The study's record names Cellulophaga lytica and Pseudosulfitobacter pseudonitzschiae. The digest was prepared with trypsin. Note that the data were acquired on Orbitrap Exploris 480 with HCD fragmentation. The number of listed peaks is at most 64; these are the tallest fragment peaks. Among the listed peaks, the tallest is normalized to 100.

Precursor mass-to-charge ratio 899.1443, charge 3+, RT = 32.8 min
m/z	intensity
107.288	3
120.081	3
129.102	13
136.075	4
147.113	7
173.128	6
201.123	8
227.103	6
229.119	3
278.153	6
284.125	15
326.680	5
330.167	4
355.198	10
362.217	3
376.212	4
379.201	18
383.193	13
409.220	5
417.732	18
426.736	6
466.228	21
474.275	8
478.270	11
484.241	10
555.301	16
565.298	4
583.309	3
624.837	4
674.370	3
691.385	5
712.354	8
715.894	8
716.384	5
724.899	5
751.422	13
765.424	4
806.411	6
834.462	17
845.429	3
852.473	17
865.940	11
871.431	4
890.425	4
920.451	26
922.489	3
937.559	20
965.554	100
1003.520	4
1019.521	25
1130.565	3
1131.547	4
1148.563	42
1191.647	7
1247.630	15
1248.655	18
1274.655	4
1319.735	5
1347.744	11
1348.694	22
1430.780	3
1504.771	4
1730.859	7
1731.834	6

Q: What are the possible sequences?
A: RIGNNPVTIPEGVTVEVNDNVVTMK (99%)

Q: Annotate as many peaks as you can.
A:
mz,ion
965.554,b9
1148.563,y10
920.451,y8
1019.521,y9
1348.694,y12
937.559,a9
417.732,b8-H2O 2+
379.201,y3
1248.655,b12
852.473,b8
834.462,b8-H2O
555.301,b5
1247.630,y11
284.125,PEG internal
129.102,y1-H2O
383.193,PEGV internal
751.422,b7
865.940,y16 2+
478.270,y4
1347.744,b13
484.241,PEGVT internal
715.894,b14-H2O 2+
474.275,b9-H2O 2+
201.123,VT internal
1191.647,b11
1730.859,y16
147.113,y1
227.103,PE internal
806.411,y7
173.128,VT-CO internal
426.736,b8 2+
278.153,y2
691.385,y6
716.384,b14-NH3 2+
326.680,b6 2+
724.899,b14 2+
376.212,b7 2+
765.424,b15-H2O 2+
1131.547,y10-NH3
1504.771,y14
624.837,b12 2+
330.167,TVE internal
922.489,y17 2+
674.370,b13 2+
583.309,PEGVTV internal
1130.565,y10-H2O
1430.780,b14-H2O
229.119,VE internal

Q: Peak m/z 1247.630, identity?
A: m/z 1247.630 is due to y11, that is, the last 11 residues (VEVNDNVVTMK), charge 1+.

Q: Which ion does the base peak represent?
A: At m/z 965.554 the ion is b9, which denotes the first 9 residues (RIGNNPVTI), charge 1+.